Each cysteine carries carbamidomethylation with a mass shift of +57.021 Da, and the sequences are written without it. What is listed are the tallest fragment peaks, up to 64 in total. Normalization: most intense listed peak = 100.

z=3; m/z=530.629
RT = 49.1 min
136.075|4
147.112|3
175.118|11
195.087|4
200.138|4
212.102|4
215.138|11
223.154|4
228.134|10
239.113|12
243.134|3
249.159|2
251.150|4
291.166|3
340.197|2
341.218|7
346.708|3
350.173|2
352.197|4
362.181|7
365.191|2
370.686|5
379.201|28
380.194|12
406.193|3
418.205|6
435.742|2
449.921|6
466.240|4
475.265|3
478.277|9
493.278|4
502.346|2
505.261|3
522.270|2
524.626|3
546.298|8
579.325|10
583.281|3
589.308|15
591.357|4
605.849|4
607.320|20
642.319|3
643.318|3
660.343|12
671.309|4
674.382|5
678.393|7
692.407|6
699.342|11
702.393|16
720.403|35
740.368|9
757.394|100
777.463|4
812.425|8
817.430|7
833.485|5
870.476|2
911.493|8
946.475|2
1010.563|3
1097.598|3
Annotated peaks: {"y6+": 757.394, "b6+": 720.403, "y6++": 379.201, "b5+": 607.320, "b6-H2O+": 702.393, "b5-H2O+": 589.308, "b3+": 380.194, "y5+": 660.343, "a2+": 215.138, "y1+": 175.118, "a5+": 579.325, "IN internal": 228.134, "y6-NH3+": 740.368, "LHIN internal": 478.277, "y4+": 546.298, "INL internal": 341.218, "b3-H2O+": 362.181, "y3+": 418.205, "a6+": 692.407, "y11+++": 449.921, "y11++": 674.382, "b7+": 833.485, "y6-NH3++": 370.686, "LH internal": 251.150, "IN-CO internal": 200.138, "y10++": 605.849, "LH-CO internal": 223.154, "PN internal": 212.102, "a3+": 352.197, "b4+": 493.278, "precursor-H2O+++": 524.626, "y5-NH3+": 643.318, "b4-H2O+": 475.265, "b2+": 243.134, "y9+": 1097.598, "PNKQD internal": 583.281, "PNK internal": 340.197, "HIN internal": 365.191, "y7+": 870.476, "y7++": 435.742}
Peptide: ELHINLIPNKQDR
Match confidence: 0.99
Elemental formula: C69H116N22O21 | Calculated monoisotopic mass: 1588.8685 Da | Explained intensity: 78% | Bonds covered: 10 of 12 | Species: Homo sapiens | Residues whose order the peaks leave open: E1-L2, Q11-D12

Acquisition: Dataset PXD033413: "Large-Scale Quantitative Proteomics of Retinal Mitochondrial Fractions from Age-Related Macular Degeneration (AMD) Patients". The specimen is from Homo sapiens. Proteins were cut into peptides with trypsin. Instrument for these spectra: Orbitrap Fusion Lumos.